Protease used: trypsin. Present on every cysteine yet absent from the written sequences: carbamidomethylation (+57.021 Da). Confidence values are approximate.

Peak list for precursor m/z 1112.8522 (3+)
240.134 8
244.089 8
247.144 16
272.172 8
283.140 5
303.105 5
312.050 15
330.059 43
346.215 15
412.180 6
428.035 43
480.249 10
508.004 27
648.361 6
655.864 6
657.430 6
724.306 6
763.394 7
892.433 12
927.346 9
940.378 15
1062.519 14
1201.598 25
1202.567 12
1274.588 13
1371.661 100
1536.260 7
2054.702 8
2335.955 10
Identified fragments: y6 (648.361), y7 +D (763.394), y8 +E (892.433), y10 +AV (1062.519), y12 +PD (1274.588), y13 +P (1371.661), b2 +VF (247.144), b3 +V (346.215), PNA internal (283.140), PPDAV internal (480.249)
Proposed peptides:
- VFVINPGTPNAECGVSYCPPDAVEDTDTALK | 0.90
Mods: only the fixed ones
Formula: C144H222N36O51S2
Calculated mass: 3335.5326 Da
Precursor mass error: +0.6 ppm
Backbone bonds with an ion: 8 of 30
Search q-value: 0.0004
Neutral mass: 3335.535 Da